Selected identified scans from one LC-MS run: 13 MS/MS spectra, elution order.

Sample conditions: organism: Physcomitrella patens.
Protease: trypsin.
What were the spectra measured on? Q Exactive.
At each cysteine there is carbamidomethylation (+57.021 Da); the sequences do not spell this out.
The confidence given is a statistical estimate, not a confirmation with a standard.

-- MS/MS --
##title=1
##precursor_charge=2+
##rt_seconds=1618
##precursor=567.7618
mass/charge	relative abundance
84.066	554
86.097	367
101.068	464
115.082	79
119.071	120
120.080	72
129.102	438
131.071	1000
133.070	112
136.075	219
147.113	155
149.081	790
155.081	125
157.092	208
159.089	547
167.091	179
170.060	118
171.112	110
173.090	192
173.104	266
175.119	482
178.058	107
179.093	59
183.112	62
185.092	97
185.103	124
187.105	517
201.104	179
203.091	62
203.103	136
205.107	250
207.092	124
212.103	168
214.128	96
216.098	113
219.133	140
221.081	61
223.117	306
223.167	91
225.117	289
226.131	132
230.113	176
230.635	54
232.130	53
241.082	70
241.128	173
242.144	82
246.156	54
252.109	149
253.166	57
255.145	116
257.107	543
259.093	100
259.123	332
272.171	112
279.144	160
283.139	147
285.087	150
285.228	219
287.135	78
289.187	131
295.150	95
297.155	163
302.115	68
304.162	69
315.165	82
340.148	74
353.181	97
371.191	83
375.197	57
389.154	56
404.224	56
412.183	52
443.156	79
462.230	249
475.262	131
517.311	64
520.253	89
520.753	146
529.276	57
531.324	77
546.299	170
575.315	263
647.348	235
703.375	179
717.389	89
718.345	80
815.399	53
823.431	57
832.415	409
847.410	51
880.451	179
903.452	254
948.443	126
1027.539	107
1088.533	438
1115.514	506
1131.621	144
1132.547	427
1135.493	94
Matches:
#1 WDGETAAGTAR, probability 90%
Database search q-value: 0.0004; Stretches of unproven order: G3-E4, G8-T9
Annotated peaks: 159.089: imm. W, 175.119: y1, 246.156: y2, 302.115: b2, 404.224: y4, 475.262: y5, 529.276: y6-17, 546.299: y6, 647.348: y7, 815.399: y9-18, 948.443: y10
Further peaks fit a co-eluting peptide: SGAAEAEGTIAR (2+, m/z 566.78): 216.098: b3, 287.135: b4, 517.311: y5, 717.389: y7

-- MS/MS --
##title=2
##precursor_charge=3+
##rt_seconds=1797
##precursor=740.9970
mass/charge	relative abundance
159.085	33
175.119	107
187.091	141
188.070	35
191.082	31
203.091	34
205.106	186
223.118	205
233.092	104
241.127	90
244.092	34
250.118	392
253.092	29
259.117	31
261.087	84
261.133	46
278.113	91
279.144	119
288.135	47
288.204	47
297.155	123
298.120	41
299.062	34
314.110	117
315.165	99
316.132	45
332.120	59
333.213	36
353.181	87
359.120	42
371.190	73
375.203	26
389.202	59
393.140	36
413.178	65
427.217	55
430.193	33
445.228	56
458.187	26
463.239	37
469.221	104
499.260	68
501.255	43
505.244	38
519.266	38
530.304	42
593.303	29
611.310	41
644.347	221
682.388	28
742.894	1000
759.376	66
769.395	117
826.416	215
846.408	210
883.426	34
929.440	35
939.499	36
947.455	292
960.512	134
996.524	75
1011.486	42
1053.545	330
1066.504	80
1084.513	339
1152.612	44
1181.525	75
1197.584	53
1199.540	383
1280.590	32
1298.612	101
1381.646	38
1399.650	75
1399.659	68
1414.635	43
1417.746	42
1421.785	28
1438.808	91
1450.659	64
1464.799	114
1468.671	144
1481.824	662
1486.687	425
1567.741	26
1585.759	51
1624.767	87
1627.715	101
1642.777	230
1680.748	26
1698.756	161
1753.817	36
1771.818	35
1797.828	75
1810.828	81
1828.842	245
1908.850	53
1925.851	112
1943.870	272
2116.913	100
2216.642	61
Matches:
#1 NYDGEGVSTVDHTSDNGGQLR, probability 99%
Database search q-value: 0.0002; Stretches of unproven order: N1-Y2, G17-Q19
Annotated peaks: 175.119: y1, 244.092: int. GEG, 250.118: a2, 253.092: int. DH, 261.087: b2-17, 278.113: b2, 288.204: y2, 359.120: int. DGEG, 393.140: b3, 530.304: y5, 644.347: y6, 759.376: y7, 846.408: y8, 929.440: y9-18, 947.455: y9, 1066.504: y10-18, 1084.513: y10, 1181.525: y11-18, 1199.540: y11, 1280.590: y12-18, 1298.612: y12, 1381.646: y13-18, 1399.659: y13, 1468.671: y14-18, 1486.687: y14, 1567.741: y15-18, 1585.759: y15, 1624.767: y16-18, 1642.777: y16, 1753.817: y17-18, 1771.818: y17, 1810.828: y18-18, 1828.842: y18, 1925.851: y19-18, 1943.870: y19

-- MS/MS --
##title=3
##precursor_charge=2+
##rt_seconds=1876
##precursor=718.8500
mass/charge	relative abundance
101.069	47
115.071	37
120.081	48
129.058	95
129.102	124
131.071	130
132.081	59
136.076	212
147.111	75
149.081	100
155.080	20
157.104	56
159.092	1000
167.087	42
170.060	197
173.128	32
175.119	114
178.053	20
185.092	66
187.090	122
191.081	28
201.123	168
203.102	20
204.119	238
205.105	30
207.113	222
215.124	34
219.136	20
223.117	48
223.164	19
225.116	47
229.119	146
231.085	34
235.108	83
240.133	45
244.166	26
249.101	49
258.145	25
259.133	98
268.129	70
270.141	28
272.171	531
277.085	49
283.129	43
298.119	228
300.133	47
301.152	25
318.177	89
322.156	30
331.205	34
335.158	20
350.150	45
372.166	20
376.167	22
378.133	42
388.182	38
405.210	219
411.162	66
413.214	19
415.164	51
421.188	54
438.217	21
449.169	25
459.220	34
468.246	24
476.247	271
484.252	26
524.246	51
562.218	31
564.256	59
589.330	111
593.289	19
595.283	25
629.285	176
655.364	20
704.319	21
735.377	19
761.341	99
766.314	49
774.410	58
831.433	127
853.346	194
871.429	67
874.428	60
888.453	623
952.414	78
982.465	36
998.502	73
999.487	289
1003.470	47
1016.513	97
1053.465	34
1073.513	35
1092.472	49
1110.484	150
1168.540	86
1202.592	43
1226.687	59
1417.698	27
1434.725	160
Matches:
#1 AYWQGGGQIASNGK, probability 99%
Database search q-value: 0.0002; Stretches of unproven order: A1-Y2, G7-Q8, N12-G13
Annotated peaks: 129.102: y1-18, 136.076: imm. Y, 147.111: y1, 159.092: imm. W, 207.113: a2, 235.108: b2, 300.133: int. QGGG, 301.152: y3-17, 318.177: y3, 322.156: int. YW-28, 350.150: int. YW, 372.166: int. WQG, 388.182: y4-17, 405.210: y4, 421.188: b3, 459.220: y5-17, 476.247: y5, 589.330: y6, 593.289: y12-17^2, 774.410: y8, 831.433: y9, 871.429: y10-17, 888.453: y10, 998.502: y11-18, 999.487: y11-17, 1016.513: y11, 1202.592: y12

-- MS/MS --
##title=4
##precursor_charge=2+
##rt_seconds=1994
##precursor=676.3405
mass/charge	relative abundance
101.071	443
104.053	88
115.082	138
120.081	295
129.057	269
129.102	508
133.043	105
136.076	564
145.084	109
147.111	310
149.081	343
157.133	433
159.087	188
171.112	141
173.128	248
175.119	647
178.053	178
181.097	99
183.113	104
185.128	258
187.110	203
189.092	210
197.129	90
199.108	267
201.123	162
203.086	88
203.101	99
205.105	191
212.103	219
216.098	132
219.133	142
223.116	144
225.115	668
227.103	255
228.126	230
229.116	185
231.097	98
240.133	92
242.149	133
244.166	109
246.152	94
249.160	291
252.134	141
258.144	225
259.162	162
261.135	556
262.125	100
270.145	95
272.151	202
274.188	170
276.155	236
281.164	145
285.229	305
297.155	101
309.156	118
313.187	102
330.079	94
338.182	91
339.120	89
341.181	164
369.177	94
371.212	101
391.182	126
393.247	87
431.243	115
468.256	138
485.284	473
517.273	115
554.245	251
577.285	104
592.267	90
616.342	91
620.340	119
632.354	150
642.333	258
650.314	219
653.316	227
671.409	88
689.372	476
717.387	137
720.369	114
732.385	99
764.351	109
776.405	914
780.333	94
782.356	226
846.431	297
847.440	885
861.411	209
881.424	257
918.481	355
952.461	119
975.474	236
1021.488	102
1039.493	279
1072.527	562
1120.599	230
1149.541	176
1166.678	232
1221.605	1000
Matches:
#1 ALQSAVEVYDEK, probability 99%
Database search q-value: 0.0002; Stretches of unproven order: A1-L2
Annotated peaks: 101.071: imm. Q, 129.102: y1-18, 136.076: imm. Y, 147.111: y1, 157.133: a2, 185.128: b2, 258.144: y2-18, 276.155: y2, 313.187: b3, 391.182: y3, 554.245: y4, 653.316: y5, 764.351: y6-18, 782.356: y6, 881.424: y7, 952.461: y8, 1021.488: y9-18, 1039.493: y9, 1149.541: y10-18

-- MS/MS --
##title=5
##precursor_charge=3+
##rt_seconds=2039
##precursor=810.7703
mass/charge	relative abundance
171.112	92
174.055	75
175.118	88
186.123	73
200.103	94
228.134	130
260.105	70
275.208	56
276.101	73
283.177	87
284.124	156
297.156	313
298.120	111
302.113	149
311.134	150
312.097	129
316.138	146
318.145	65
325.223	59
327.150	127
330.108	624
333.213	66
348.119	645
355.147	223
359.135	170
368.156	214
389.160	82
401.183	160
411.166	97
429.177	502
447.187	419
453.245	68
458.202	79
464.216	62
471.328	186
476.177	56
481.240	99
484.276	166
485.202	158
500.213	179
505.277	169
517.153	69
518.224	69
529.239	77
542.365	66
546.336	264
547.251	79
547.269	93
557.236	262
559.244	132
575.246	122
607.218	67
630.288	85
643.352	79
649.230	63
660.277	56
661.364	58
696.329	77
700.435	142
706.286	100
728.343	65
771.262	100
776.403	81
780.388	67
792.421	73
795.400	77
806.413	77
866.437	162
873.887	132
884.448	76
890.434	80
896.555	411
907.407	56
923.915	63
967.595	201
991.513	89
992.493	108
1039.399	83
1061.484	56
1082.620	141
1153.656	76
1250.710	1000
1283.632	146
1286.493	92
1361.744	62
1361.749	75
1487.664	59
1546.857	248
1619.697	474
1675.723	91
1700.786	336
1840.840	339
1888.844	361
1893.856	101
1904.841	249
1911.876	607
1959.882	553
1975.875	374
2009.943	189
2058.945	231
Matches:
#1 QAQGISEVAPAQPADAPVSAAPVKK, probability 90%
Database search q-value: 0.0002; Stretches of unproven order: Q1-A2, Q3-A9, P10-Q12, P17-V18, S19-A20, P22-V23
Annotated peaks: 200.103: b2, 275.208: y2, 284.124: int. PAD, 297.156: int. PAQ, 311.134: b3-17, 325.223: int. PVK, 368.156: b4-17, 471.328: y4, 481.240: b5-17, 542.365: y5, 696.329: b7-18, 700.435: y7, 795.400: b8-18, 866.437: b9-18, 884.448: b9, 896.555: y9, 967.595: y10, 1082.620: y11, 1153.656: y12, 1250.710: y13, 1361.744: y14-17, 1546.857: y16

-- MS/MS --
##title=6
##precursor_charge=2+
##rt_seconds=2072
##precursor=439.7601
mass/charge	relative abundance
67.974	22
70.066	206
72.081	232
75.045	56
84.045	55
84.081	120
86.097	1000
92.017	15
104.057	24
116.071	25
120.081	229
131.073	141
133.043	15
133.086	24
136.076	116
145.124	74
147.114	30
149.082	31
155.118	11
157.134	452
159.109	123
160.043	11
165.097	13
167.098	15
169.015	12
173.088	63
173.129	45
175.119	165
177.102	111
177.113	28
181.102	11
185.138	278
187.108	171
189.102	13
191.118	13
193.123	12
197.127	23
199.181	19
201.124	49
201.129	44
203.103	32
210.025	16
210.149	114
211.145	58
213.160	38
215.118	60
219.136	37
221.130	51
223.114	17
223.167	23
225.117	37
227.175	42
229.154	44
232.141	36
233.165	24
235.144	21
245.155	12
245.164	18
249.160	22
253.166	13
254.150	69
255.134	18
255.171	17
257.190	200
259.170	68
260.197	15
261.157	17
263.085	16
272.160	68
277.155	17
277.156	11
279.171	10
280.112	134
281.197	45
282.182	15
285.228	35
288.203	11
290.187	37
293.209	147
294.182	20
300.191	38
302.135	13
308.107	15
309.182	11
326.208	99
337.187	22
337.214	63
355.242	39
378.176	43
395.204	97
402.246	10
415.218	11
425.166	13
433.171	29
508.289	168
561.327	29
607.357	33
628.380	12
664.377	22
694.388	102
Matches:
#1 ALSVLYGR, probability 99%
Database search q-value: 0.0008; Stretches of unproven order: A1-L2
Annotated peaks: 72.081: imm. V, 86.097: imm. L/I, 136.076: imm. Y, 157.134: a2, 175.119: y1, 232.141: y2, 254.150: b3-18, 272.160: b3, 282.182: int. LSV-18, 300.191: int. LSV, 378.176: y3-17, 395.204: y3, 508.289: y4, 607.357: y5, 694.388: y6

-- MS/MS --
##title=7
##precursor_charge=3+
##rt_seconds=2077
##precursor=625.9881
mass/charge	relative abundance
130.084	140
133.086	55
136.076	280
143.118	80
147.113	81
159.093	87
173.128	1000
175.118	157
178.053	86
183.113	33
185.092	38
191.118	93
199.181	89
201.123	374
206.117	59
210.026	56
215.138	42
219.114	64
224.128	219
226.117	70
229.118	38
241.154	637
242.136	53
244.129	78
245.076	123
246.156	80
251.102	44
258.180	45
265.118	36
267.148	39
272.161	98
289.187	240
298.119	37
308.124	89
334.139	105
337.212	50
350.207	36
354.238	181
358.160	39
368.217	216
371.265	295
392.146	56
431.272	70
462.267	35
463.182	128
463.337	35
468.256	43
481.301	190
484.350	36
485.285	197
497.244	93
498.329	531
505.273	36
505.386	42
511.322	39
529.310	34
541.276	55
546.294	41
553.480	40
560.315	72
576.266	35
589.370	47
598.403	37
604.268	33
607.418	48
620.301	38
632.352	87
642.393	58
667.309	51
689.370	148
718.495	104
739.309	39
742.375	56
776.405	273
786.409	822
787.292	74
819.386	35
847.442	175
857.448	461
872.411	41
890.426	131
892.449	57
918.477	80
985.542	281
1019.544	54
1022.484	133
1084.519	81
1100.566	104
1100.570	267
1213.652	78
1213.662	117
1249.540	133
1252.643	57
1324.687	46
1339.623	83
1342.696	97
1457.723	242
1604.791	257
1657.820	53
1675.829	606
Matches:
#1 SIAFDEIDKAPEEKQR, probability 99%
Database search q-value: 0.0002; Stretches of unproven order: S1-I2, P11-E12, K14-Q15
Annotated peaks: 173.128: a2, 175.118: y1, 183.113: b2-18, 201.123: b2, 272.161: b3, 334.139: int. AFD, 358.160: int. DEI, 392.146: int. FDE, 431.272: y3, 463.182: int. AFDE, 560.315: y4, 786.409: y6, 857.448: y7, 985.542: y8, 1100.570: y9, 1213.652: y10, 1324.687: y11-18, 1342.696: y11, 1457.723: y12, 1604.791: y13, 1657.820: y14-18, 1675.829: y14

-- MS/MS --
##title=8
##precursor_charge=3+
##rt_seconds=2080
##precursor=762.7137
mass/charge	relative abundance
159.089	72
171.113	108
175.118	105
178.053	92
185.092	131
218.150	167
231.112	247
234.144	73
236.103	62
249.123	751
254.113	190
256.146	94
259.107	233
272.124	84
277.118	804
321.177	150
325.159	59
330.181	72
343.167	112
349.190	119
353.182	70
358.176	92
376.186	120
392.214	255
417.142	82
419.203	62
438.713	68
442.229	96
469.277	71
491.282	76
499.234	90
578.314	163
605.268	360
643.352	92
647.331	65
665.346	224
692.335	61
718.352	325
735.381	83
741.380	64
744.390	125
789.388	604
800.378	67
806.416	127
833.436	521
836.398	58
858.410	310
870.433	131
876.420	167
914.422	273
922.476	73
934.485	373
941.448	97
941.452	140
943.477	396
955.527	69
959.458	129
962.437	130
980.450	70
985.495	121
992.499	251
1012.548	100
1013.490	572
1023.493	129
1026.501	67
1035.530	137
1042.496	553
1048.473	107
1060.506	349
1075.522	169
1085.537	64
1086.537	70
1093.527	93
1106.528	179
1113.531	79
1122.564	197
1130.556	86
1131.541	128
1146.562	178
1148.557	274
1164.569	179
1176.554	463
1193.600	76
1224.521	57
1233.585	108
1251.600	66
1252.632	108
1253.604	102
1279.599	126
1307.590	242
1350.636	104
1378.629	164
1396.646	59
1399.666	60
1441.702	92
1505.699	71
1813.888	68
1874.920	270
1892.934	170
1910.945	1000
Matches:
#1 EFVPPSHADLASTTAPSSVASSK, probability 99%
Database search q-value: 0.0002; Stretches of unproven order: E1-F2, P5-D9, A15-P16, S22-K23
Annotated peaks: 171.113: int. VA, 185.092: int. PS, 234.144: y2, 249.123: a2, 254.113: int. PSS-18, 259.107: b2-18, 272.124: int. PSS, 277.118: b2, 321.177: y3, 358.176: b3-18, 376.186: b3, 392.214: y4, 419.203: int. PPSH, 442.229: int. PSSVA, 491.282: y5, 578.314: y6, 605.268: int. PPSHAD, 647.331: y7-18, 665.346: y7, 718.352: b14-18^2, 744.390: y8-18, 833.436: y9, 934.485: y10, 962.437: b9-18, 980.450: b9, 1035.530: y11, 1075.522: b10-18, 1093.527: b10, 1122.564: y12, 1146.562: b11-18, 1164.569: b11, 1193.600: y13, 1233.585: b12-18, 1251.600: b12, 1813.888: y19, 1892.934: y20-18, 1910.945: y20

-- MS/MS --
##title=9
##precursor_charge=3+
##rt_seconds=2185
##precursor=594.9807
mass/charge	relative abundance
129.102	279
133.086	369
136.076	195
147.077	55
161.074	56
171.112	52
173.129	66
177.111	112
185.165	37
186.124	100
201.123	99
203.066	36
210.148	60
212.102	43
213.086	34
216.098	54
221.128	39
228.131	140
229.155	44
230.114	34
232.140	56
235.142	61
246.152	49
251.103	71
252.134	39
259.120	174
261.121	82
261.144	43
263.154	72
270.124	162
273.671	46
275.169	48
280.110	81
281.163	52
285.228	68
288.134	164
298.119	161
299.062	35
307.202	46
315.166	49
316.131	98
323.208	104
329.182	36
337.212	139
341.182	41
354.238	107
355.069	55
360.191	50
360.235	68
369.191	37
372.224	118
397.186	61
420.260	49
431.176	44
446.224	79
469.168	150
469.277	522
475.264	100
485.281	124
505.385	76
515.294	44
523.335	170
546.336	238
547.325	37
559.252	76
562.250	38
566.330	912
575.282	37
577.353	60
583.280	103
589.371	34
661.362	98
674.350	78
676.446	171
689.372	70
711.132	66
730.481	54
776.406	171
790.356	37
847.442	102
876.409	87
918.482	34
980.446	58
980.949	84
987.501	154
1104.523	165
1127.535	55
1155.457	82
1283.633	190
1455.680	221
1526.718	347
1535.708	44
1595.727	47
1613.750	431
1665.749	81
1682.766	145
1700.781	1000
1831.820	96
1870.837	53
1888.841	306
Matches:
#1 GKEPYVSDLDLPPPKQ, probability 99%
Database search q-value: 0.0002; Stretches of unproven order: G1-K2, P4-Y5, S7-D8, L9-D10
Annotated peaks: 136.076: imm. Y, 147.077: y1, 186.124: b2, 235.142: y4^2, 275.169: y2, 315.166: b3, 323.208: int. PPK, 360.191: int. PYV, 372.224: y3, 420.260: int. PPPK, 431.176: int. SDLD, 469.277: y4, 562.250: int. PYVSD, 566.330: y5, 575.282: b5, 674.350: b6, 876.409: b8, 1104.523: b10

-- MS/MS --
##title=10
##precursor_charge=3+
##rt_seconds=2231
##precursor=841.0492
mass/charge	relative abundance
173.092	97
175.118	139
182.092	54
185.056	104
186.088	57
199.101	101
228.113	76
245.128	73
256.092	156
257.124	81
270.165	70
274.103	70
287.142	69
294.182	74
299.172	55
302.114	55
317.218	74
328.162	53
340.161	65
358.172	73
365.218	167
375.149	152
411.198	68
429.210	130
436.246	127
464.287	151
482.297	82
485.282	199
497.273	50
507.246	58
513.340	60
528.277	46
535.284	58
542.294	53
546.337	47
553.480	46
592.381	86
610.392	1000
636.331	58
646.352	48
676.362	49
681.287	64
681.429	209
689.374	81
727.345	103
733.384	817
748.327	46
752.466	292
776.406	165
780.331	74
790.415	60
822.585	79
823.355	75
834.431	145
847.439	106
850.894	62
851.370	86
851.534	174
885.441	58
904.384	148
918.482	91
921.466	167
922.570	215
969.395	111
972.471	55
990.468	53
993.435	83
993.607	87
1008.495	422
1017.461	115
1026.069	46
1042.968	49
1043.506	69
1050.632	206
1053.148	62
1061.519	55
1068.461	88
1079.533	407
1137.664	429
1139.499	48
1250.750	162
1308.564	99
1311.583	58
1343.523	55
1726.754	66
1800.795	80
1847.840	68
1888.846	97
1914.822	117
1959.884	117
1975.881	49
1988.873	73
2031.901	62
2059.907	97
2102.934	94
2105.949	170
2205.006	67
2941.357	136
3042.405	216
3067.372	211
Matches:
#1 DSATPFFSSDSSNVASSTPTSSVSR, probability 90%
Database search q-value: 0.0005; Stretches of unproven order: D1-A3, P5-V14, S21-S24
Annotated peaks: 175.118: y1, 185.056: b2-18, 245.128: y2-17, 256.092: b3-18, 274.103: b3, 375.149: b4, 535.284: y5, 636.331: y6, 681.287: int. PFFSSD, 733.384: y7, 748.327: b7-18, 834.431: y8, 921.466: y9, 1008.495: y10, 1061.519: y11-18, 1079.533: y11
Further peaks fit a co-eluting peptide: TAANALSGAAVAAPPVAVK (2+, m/z 839.98): 173.092: b2, 317.218: y3, 358.172: b4, 429.210: b5, 513.340: y5, 542.294: b6, 610.392: y6, 681.429: y7, 752.466: y8, 851.534: y9, 922.570: y10, 993.607: y11, 1050.632: y12, 1137.664: y13, 1250.750: y14

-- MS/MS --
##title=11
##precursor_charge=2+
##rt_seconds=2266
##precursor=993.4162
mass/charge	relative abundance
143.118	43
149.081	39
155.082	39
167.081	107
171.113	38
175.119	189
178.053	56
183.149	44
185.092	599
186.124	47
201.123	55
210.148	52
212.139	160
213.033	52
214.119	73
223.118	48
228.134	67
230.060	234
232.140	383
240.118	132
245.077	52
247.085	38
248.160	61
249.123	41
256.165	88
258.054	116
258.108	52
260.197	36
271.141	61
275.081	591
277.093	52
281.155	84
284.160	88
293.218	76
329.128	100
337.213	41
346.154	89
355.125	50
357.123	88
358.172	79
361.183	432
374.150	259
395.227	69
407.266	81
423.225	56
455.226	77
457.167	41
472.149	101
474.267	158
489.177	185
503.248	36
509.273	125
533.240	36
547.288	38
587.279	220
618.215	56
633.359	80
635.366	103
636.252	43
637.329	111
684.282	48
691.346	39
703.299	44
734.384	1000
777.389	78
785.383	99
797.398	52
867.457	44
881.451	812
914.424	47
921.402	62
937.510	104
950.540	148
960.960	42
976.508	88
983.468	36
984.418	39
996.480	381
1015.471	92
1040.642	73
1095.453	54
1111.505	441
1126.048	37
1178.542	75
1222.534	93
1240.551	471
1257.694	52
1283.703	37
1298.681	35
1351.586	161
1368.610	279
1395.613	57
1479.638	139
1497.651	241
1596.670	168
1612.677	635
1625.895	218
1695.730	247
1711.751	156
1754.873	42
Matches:
#1 CNVDEQEDDFPYIEGR, probability 99%
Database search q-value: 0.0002; Stretches of unproven order: C1-N2
Annotated peaks: 175.119: y1, 186.124: int. NV-28, 214.119: int. NV, 232.140: y2, 245.077: int. DE, 247.085: a2, 258.054: b2-17, 258.108: int. EQ, 275.081: b2, 346.154: a3, 357.123: b3-17, 361.183: y3, 374.150: b3, 472.149: b4-17, 474.267: y4, 489.177: b4, 503.248: int. PYIE, 618.215: b5, 637.329: y5, 734.384: y6, 881.451: y7, 996.480: y8, 1111.505: y9, 1222.534: y10-18, 1240.551: y10, 1351.586: y11-17, 1368.610: y11, 1479.638: y12-18, 1497.651: y12, 1612.677: y13, 1711.751: y14

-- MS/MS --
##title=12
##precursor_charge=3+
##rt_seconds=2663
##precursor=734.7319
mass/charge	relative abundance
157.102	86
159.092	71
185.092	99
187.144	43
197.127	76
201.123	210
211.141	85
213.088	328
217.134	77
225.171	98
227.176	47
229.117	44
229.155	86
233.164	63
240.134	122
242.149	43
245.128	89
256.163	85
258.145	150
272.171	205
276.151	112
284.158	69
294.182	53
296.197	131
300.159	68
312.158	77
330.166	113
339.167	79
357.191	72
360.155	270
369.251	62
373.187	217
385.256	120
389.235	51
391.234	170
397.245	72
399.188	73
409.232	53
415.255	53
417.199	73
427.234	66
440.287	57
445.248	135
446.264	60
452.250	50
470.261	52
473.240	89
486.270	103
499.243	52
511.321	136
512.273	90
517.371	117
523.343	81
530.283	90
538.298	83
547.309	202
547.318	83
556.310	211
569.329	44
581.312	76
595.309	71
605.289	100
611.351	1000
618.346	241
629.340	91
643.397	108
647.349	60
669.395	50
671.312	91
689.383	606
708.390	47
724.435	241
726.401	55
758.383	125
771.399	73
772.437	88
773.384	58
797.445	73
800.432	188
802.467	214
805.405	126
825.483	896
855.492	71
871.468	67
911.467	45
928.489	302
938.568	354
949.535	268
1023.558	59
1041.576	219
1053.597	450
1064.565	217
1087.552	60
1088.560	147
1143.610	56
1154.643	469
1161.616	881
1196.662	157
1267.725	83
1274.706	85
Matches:
#1 GIEKQPFQLPDFIAATGIEK, probability 99%
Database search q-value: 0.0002; Stretches of unproven order: G1-E3, K4-Q5, P6-F7, I18-K20
Annotated peaks: 256.163: int. IAA, 258.145: y2-18, 300.159: b3, 360.155: int. PDF, 373.187: int. QPF, 389.235: y3, 446.264: y4, 473.240: int. LPDF, 486.270: int. PFQL, 530.283: y5-17, 538.298: b5-18, 547.309: y5, 556.310: b5, 581.312: y11^2, 618.346: y6, 629.340: y12-17^2, 689.383: y7, 772.437: a7, 800.432: b7, 802.467: y8, 911.467: b8-17, 928.489: b8, 949.535: y9, 1023.558: b9-18, 1041.576: b9, 1064.565: y10, 1143.610: y11-18, 1161.616: y11, 1274.706: y12
Further peaks fit a co-eluting peptide: LSLTDITIPELPR (2+, m/z 734.43): 201.123: b2, 272.171: y2, 385.256: y3, 415.255: b4, 611.351: y5, 724.435: y6, 825.483: y7, 938.568: y8, 1053.597: y9, 1154.643: y10, 1267.725: y11

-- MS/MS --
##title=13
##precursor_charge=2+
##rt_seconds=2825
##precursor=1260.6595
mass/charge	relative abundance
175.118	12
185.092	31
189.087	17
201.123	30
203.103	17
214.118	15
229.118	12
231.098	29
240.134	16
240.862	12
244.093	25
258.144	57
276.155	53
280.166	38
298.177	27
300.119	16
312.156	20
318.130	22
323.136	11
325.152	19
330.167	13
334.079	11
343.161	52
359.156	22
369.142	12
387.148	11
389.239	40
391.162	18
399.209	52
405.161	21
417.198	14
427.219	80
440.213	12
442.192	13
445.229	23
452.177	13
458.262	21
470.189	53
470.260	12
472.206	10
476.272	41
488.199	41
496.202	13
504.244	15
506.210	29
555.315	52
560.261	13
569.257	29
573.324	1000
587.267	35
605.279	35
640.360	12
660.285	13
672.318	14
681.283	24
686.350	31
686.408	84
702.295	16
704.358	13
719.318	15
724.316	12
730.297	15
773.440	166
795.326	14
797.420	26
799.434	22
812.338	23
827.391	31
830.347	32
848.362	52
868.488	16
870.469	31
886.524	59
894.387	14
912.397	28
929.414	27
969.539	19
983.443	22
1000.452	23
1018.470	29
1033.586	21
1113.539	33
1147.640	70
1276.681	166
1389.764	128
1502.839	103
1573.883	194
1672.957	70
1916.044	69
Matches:
#1 TSSTEVNEVALLENFLSIPSIEK, probability 99%
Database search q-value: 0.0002; Stretches of unproven order: T1-S2, S3-E5, E22-K23
Annotated peaks: 185.092: int. PS, 189.087: b2, 201.123: int. LS, 203.103: int. TE-28, 214.118: int. VN, 229.118: int. EV, 231.098: int. TE, 244.093: int. NE, 258.144: y2-18, 276.155: y2, 280.166: int. SIP-18, 298.177: int. SIP, 300.119: int. STE-18, 312.156: int. TEV-18, 318.130: int. STE, 325.152: int. EVN-18, 330.167: int. TEV, 343.161: int. EVN, 359.156: b4-18, 389.239: y3, 391.162: int. ENF, 405.161: int. SSTE, 417.198: int. STEV, 427.219: int. PSIE, 458.262: y4-18, 470.260: int. LLEN, 472.206: int. EVNE, 476.272: y4, 488.199: b5-18, 504.244: int. LENF, 506.210: b5, 555.315: y5-18, 573.324: y5, 587.267: b6-18, 605.279: b6, 686.408: y6, 702.295: b7-17, 719.318: b7, 773.440: y7, 830.347: b8-18, 848.362: b8, 886.524: y8, 929.414: b9-18, 1000.452: b10-18, 1018.470: b10, 1033.586: y9, 1113.539: b11-18, 1147.640: y10, 1276.681: y11, 1389.764: y12, 1502.839: y13, 1573.883: y14, 1672.957: y15, 1916.044: y17